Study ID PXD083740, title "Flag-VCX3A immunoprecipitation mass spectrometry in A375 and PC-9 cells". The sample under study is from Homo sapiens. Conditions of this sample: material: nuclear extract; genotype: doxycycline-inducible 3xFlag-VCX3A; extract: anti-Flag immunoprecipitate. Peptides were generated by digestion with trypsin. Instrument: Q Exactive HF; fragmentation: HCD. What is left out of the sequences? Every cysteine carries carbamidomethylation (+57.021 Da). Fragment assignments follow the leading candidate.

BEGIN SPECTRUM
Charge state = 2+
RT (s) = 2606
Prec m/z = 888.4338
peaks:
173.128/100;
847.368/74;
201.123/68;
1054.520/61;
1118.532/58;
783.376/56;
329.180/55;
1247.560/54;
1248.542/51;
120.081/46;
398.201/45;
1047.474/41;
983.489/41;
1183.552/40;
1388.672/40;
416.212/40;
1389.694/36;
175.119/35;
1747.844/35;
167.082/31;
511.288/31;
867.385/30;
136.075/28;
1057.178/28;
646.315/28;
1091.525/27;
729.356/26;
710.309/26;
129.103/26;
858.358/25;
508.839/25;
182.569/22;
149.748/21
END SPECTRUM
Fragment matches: a2 173.128, y7 847.368, b2 201.123, y10-CH4SO 1054.520, y10 1118.532, b3 329.180, y11 1247.560, b4-H2O 398.201, y9 1047.474, y9-CH4SO 983.489, b4 416.212, y1 175.119, b5-H2O 511.288, y6-CH4SO 646.315, y6 710.309
First choice: SLQSLEASLHAM(ox)ESTR
Probability correct: 0.99
Not ruled out: n/a
Mods: oxidation on M12 | Precursor error: +0.6 ppm | Bond coverage: 9 of 15 | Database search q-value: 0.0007 | From protein: Structural maintenance of chromosomes protein 3 (SMC3, Q9UQE7) | Neutral mass: 1774.853 Da | Stretches of unproven order: S1-L2, S8-L9, A11-T15